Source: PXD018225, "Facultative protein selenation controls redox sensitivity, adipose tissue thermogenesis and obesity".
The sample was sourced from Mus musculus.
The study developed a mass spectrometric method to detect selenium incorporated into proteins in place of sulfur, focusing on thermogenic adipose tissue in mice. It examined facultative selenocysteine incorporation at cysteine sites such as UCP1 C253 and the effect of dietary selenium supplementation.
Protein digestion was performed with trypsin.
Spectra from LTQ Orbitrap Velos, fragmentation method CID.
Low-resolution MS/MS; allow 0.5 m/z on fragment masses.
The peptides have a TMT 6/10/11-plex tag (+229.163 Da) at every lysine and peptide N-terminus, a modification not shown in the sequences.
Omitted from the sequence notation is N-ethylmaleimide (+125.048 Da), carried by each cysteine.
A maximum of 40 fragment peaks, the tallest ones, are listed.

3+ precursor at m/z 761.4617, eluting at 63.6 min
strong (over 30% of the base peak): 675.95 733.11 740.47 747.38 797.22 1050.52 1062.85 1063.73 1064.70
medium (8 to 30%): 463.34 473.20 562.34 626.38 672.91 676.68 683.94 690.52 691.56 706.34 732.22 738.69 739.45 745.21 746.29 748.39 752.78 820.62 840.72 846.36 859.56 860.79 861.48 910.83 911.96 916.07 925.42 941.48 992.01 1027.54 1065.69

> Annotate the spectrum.
463.34,y2 +SK
562.34,y3 +V
690.52,y4 +Q
941.48,y12++
992.01,y13++ +T
626.38,b7++
675.95,b8++ +V
797.22,b10++ +LE
861.48,b11++ +Q
910.83,b12++ +V
747.38,b5-H2O
748.39,b5-H2O 13C

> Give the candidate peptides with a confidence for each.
{"ATISYKEVLEQVSK": 0.99}

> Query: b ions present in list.
b7, b8, b10, b11 and b12.